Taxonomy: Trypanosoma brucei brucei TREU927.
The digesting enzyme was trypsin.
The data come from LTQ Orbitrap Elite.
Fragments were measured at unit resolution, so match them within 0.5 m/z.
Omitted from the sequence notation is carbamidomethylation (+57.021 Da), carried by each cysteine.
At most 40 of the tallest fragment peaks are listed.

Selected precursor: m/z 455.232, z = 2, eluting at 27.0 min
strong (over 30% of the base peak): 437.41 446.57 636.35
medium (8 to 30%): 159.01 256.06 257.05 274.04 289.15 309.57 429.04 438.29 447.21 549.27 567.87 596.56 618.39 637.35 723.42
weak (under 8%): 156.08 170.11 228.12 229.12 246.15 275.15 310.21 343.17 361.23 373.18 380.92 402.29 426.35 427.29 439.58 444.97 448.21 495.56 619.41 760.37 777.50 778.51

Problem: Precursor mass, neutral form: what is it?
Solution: First m/z − 1.00728, then × 2: 908.449 Da.

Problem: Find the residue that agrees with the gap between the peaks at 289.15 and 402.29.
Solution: A residue mass of 113.08, that of leucine or isoleucine (L/I), matches the observed gap of 113.14.

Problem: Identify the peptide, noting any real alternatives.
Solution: WSSFLRN, 99%

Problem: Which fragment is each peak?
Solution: 289.15 -> y2, 402.29 -> y3, 549.27 -> y4, 636.35 -> y5, 723.42 -> y6, 274.04 -> b2, 361.23 -> b3, 777.50 -> b6, 618.39 -> y5-H2O, 256.06 -> b2-H2O, 257.05 -> b2-NH3, 343.17 -> b3-H2O, 760.37 -> b6-NH3, 246.15 -> a2, 446.57 -> prec-H2O^2+, 447.21 -> prec-NH3^2+, 637.35 -> y5 isotope

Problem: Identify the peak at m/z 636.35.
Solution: m/z 636.35 is identified as y5, representing the last 5 residues (SFLRN), charge 1+.

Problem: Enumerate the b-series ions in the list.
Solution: b2, b3 and b6.